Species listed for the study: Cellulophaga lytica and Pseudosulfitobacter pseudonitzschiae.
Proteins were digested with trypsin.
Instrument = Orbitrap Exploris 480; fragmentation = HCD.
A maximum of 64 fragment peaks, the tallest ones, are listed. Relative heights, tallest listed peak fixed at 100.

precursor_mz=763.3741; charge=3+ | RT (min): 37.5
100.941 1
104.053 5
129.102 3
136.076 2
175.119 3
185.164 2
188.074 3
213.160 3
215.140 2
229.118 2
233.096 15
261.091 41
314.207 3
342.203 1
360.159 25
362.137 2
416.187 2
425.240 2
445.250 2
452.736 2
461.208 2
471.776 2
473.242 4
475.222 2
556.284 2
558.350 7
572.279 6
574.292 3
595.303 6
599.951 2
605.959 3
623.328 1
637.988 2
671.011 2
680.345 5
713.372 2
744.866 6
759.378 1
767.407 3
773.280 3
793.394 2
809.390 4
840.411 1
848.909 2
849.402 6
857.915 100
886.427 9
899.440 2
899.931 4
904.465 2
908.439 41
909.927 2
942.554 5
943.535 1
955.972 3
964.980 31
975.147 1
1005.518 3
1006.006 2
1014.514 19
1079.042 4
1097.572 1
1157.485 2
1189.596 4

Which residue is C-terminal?
Arginine (R).

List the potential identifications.
MEVLTPEENMGDIVGDLNRR
Conf.: very high

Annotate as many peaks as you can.
104.053: immonium M; 175.119: y1; 185.164: VL-CO internal; 213.160: VL internal; 215.140: LT internal; 229.118: EV internal; 233.096: a2; 261.091: b2; 314.207: VLT internal; 342.203: EVL internal; 360.159: b3; 445.250: a4; 471.776: y8++; 473.242: b4; 556.284: b5-H2O; 558.350: y4; 574.292: b5; 623.328: y11++; 680.345: y12++; 713.372: y6-NH3; 744.866: y13++; 809.390: y14++; 848.909: y15-H2O++; 849.402: y15-NH3++; 857.915: y15++; 899.440: y16-H2O++; 899.931: y16-NH3++; 908.439: y16++; 942.554: y8; 955.972: y17-H2O++; 964.980: y17++; 1005.518: y18-H2O++; 1006.006: y18-NH3++; 1014.514: y18++; 1079.042: y19++; 1097.572: y10-NH3; 1157.485: b10-NH3

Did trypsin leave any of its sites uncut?
The count is 1, after R19.

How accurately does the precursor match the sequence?
Computed m/z 763.3718, giving +3.0 ppm error.

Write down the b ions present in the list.
b2, b3, b4 and b5.

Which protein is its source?
Elongation factor G (fusA, F0REZ0, Cellulophaga lytica), residues 622 to 641.